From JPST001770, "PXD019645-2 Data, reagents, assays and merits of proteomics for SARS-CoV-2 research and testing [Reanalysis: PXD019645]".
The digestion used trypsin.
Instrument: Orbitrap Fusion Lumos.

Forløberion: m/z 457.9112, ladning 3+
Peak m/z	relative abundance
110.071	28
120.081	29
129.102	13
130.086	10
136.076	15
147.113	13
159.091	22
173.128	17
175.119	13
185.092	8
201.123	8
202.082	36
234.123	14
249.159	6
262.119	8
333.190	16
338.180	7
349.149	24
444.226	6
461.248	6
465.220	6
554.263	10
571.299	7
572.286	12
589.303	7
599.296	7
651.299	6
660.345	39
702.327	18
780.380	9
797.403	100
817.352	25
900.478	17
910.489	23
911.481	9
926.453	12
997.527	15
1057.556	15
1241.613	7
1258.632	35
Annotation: 147.113 y1 +K; 333.190 y2 +W; 461.248 y3 +Q; 589.303 y4 +Q; 660.345 y5 +A; 797.403 y6 +H; 910.489 y7 +L; 1057.556 y8 +F; 1258.632 y10 +SN; 201.123 b2 +LS; 129.102 y1-18; 130.086 y1-17; 571.299 y4-18; 572.286 y4-17; 780.380 y6-17; 1241.613 y10-17; 444.226 b4-18; 173.128 a2; 202.082 int. SN; 234.123 int. NF-28; 262.119 int. NF; 349.149 int. SNF; 465.220 int. HAQQ; 110.071 H immonium; 120.081 F immonium; 159.091 W immonium
Best candidate: LSNFLHAQQWK
Assignment confidence: 0.99
Alternative assignments: nothing close
Modified residues: none
Chemical formula: C64H94N18O16
Calculated monoisotopic mass: 1370.7095 Da
Precursor error: +1.6 ppm
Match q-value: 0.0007
Neutral mass: 1370.712 Da